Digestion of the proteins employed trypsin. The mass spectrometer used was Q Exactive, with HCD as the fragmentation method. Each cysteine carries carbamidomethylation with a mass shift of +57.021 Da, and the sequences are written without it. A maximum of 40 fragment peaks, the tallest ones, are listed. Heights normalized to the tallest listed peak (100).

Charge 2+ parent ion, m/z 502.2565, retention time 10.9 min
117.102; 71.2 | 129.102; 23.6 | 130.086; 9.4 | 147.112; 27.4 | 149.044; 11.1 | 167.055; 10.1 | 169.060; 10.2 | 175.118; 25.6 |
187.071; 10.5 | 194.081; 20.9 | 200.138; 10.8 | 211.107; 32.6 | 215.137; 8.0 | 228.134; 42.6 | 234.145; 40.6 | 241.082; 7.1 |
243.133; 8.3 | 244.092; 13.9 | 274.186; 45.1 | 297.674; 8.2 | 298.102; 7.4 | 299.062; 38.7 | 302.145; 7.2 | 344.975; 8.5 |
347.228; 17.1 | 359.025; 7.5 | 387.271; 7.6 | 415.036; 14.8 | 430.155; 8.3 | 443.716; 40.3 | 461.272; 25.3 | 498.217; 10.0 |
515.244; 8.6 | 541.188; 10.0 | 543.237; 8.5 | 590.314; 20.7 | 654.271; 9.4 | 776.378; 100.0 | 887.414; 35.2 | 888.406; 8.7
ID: VQGEENLSK
Probability: 0.99
Could also be: none
Modified residues: none | Molecular formula: C41H70N12O17 | Calculated mass: 1002.4982 Da | Precursor error: +0.3 ppm | Explained intensity: 58% | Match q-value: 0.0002 | Observed mass: 1002.498 Da
Marked peaks:
776.378 y7
228.134 b2
234.145 y2
443.716 y8-H2O(2+)
887.414 y8-NH3
211.107 b2-NH3
147.112 y1
461.272 y4
129.102 y1-H2O
590.314 y5
347.228 y3
244.092 int EN
200.138 a2
187.071 int GE
169.060 int GE-H2O
130.086 y1-NH3
515.244 a5
543.237 b5
430.155 int GEEN